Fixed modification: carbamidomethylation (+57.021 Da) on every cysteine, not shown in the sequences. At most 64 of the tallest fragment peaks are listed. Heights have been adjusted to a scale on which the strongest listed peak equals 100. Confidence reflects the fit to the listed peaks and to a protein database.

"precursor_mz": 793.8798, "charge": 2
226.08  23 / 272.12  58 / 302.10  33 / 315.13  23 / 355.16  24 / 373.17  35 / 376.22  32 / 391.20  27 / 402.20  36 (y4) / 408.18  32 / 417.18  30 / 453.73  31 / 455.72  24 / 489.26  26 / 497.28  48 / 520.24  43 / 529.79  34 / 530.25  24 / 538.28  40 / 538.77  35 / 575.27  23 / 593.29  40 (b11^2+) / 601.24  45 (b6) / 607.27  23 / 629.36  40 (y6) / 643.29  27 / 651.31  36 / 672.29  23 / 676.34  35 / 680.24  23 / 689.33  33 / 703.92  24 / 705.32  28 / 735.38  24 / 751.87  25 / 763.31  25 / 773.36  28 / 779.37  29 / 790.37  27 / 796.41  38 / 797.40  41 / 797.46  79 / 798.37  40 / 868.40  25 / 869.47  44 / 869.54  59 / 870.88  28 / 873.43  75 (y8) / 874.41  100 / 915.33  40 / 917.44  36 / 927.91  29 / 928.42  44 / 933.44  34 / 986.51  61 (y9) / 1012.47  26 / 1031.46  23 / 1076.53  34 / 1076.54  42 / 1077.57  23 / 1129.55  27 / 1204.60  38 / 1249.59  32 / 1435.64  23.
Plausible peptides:
- AEGEDVIEDVKPTGQ, probability 0.60
- another sequence or form, probability 0.40

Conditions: organism=Arabidopsis thaliana. Sample details: extract: IgG bead affinity purification, in-gel tryptic digest. Protein digestion was performed with trypsin. Tandem mass spectra were obtained on maXis.